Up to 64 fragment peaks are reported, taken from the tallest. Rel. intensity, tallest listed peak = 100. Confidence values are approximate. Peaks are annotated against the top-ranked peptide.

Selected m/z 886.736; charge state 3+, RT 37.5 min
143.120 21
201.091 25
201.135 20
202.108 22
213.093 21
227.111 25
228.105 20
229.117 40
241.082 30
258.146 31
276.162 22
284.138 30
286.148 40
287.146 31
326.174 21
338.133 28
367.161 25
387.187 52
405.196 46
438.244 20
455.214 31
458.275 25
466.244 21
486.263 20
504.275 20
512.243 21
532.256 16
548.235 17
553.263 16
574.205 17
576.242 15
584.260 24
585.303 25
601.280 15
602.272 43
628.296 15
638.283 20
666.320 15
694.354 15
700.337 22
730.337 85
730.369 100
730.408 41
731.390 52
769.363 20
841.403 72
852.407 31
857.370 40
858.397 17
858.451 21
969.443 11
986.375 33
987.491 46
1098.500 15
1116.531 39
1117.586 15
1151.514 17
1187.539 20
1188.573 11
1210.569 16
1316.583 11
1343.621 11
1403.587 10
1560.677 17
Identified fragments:
276.162: y2
405.196: y3
504.275: y4
730.369: y6
858.397: y7
987.491: y8
1116.531: y9
1187.539: y10
1316.583: y11
1560.677: y13
286.148: b3
486.263: b5
769.363: b8
1098.500: b11
387.187: y3-H2O
841.403: y7-NH3
969.443: y8-H2O
852.407: b9-H2O
143.120: a2
258.146: a3
326.174: internal PEV
455.214: internal PEVE
584.260: internal PEVEE
Candidates:
* GLDLSPDATVEEDEAEEQPEVEEK - 99%
Chemical formula: C110H172N26O50; Calculated mass: 2657.1716 Da; Intensity explained: 42%; Bond coverage: 13 of 23; Neutral mass: 2657.186 Da; Order taken from the database: G1-D3, L4-S5, P6-A8, T9-E11, E12-D13, P19-E20, E23-K24

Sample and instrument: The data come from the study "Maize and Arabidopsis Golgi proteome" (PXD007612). The study's record names Arabidopsis thaliana and Zea mays. For digestion, trypsin was used. The peptides were measured on TripleTOF 5600.